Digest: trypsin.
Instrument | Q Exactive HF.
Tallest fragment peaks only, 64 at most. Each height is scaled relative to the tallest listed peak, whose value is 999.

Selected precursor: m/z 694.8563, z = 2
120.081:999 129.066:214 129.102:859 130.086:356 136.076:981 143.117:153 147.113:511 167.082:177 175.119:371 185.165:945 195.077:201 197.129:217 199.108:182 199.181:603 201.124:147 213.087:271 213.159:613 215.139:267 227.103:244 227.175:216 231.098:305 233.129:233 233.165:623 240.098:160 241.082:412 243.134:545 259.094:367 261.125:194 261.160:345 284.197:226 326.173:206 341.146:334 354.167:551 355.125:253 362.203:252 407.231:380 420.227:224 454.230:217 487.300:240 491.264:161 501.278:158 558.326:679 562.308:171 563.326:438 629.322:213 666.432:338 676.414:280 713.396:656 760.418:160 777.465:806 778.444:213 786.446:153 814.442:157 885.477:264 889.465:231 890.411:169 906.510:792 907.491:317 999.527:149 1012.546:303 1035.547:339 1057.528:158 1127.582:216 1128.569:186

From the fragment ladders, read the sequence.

The precursor has m/z 694.8563 and charge 2+, which gives a neutral mass of 1387.698 Da.

For the y series, read from the C-terminus and start from water plus a proton (19.018):
y1 147.113: +128.095 = K
y3 407.231: +260.118 = maybe L/I + M(+15.99), or P + Y; order not shown
y4 563.326: +156.095 = R
y5 676.414: +113.088 = L/I
y6 777.465: +101.051 = T
y7 906.510: +129.045 = E
y8 1035.547: +129.037 = E
From the end of the y ladder to the whole peptide (MH+): 353.16 = unidentified residues

b series, reading in from the N-terminus, initial value a proton (1.007):
b ion 241.082: +240.075 = unidentified residues
b ion 354.167: +113.085 = L/I

That gives (240.075 Da)LEETLR(260.118 Da)K; these steps do not settle the rest. I and L are not distinguished.

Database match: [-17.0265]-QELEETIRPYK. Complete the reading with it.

- [-17.0265]-QE: calculated 240.075, observed 240.075
- PY: calculated 260.116, observed 260.118
Whole peptide: calculated 1387.698 Da, measured 1387.698.

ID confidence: 99%
Peak annotations:
y1-H2O 129.102
y1-NH3 130.086
Y immonium 136.076
y1 147.113
a2 213.087
b2 241.082
a3 326.173
b3 354.167
y3 407.231
y4 563.326
y5 676.414
y6 777.465
y7 906.510
y8 1035.547